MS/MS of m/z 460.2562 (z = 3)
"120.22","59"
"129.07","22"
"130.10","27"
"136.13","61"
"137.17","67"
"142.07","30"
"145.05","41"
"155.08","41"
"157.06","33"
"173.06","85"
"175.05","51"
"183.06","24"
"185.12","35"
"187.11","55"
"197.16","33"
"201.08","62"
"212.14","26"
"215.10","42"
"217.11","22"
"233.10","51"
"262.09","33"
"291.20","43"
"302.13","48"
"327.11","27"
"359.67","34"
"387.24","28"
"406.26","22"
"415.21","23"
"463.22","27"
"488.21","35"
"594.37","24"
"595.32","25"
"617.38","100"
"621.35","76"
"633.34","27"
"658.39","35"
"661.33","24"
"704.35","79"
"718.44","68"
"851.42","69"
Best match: ITAEIFSPNDK(+8)K(+8)
Certainty: 0.99
Other contenders: -
Modifications: a heavy SILAC label on K11 and a heavy SILAC label on K12
Elemental formula: C49[13C]12H99N11[15N]4O20
Theoretical neutral mass: 1377.7475 Da
Precursor mass error: -0.5 ppm
Share of listed intensity explained: 34%
Cleavages seen: 9 of 11
From protein: Oxysterol-binding protein-related protein 9 (OSBPL9, Q96SU4)
Position in protein: 605-616
Taxon: Homo sapiens
Observed mass: 1377.747 Da
Labelled peaks:
"120.22","59" [immonium F]
"129.07","22" [none]
"130.10","27" [none]
"136.13","61" [none]
"137.17","67" [none]
"142.07","30" [none]
"145.05","41" [none]
"155.08","41" [y1]
"157.06","33" [none]
"173.06","85" [none]
"175.05","51" [none]
"183.06","24" [none]
"185.12","35" [none]
"187.11","55" [a2]
"197.16","33" [none]
"201.08","62" [none]
"212.14","26" [none]
"215.10","42" [b2]
"217.11","22" [none]
"233.10","51" [none]
"262.09","33" [none]
"291.20","43" [y2]
"302.13","48" [none]
"327.11","27" [none]
"359.67","34" [none]
"387.24","28" [a4]
"406.26","22" [y3]
"415.21","23" [b4]
"463.22","27" [none]
"488.21","35" [none]
"594.37","24" [none]
"595.32","25" [none]
"617.38","100" [y5]
"621.35","76" [none]
"633.34","27" [y11²⁺]
"658.39","35" [none]
"661.33","24" [none]
"704.35","79" [y6]
"718.44","68" [none]
"851.42","69" [y7]

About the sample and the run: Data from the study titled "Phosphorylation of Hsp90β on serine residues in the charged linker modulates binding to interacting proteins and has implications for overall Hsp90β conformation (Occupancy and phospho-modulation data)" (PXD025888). Sample species: Homo sapiens. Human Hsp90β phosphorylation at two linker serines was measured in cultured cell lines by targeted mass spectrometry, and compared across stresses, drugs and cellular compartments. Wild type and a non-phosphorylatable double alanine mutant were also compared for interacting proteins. The measurements were made on Orbitrap Fusion. Expect fragment mass errors of up to 0.5 m/z.